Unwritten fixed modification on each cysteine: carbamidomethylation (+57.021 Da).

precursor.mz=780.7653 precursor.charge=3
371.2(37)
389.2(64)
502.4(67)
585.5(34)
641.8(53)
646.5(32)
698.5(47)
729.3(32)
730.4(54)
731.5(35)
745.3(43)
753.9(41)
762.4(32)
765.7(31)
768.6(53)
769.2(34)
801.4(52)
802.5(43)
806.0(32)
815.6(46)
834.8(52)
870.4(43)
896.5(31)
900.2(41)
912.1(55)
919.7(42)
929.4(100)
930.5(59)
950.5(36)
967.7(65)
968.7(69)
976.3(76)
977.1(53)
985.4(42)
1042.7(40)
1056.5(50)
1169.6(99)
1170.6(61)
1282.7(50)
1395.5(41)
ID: AGTGIDELLDAILLQSEVLELK
How sure: 90%
Elemental formula: C104H178N24O36
Calculated mass: 2339.2836 Da
Error: -4.1 ppm
Intensity explained: 40%
Backbone bonds with an ion: 9 of 21
Neutral mass: 2339.274 Da
Assigned peaks: 389.2: y3, 502.4: y4, 585.5: b12^2+, 641.8: b13^2+, 698.5: b14^2+, 730.4: y6, 762.4: b15^2+, 806.0: b16^2+, 870.4: b9 or b17^2+, 967.7: b19-18^2+, 985.4: b10, 1056.5: b11, 1169.6: b12, 1170.6: b12 13C, 1282.7: b13

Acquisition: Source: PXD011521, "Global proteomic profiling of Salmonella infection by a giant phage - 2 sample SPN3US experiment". The digest was prepared with trypsin. Acquisition instrument: LTQ Orbitrap Velos. MS2 resolution: low (0.5 m/z tolerance).